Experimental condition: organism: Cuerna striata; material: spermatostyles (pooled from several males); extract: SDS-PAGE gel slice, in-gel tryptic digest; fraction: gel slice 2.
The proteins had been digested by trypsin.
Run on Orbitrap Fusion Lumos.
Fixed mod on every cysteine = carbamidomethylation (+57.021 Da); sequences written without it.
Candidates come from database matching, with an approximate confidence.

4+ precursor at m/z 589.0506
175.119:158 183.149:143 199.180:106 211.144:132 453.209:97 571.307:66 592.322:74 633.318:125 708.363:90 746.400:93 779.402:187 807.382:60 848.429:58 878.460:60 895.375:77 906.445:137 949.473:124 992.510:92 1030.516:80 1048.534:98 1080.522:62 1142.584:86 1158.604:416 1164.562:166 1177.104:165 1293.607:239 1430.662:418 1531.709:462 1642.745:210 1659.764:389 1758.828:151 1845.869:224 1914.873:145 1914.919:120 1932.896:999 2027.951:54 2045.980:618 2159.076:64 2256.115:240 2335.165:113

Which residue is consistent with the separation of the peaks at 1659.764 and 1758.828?
The spacing comes out at 99.064. That corresponds to valine (V), residue mass 99.068.

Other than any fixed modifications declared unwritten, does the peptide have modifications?
No.

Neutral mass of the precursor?
2352.173 Da. Working: subtract the proton mass 1.00728 from the m/z, then multiply by 4.

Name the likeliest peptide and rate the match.
PPLISSVQTHELRPTEDYDR
Chance of being right: 99%
Runners-up: none in contention

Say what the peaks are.
y16 = 1932.896 | y17 = 2045.980 | y12 = 1531.709 | y11 = 1430.662 | y13 = 1659.764 | y19 = 2256.115 | y10 = 1293.607 | y15 = 1845.869 | y13-NH3 = 1642.745 | y9 = 1164.562 | y1 = 175.119 | y14 = 1758.828 | y16-H2O = 1914.873 | internal-PL-CO = 183.149 | internal-PL = 211.144 | y3 = 453.209 | y7 = 895.375 | y18 = 2159.076 | y17-H2O = 2027.951

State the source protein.
Uncharacterized protein (g.23088, A0A1B6FCN3, Cuerna arida), residues 88 to 107 (other genes whose proteins hold it: 1).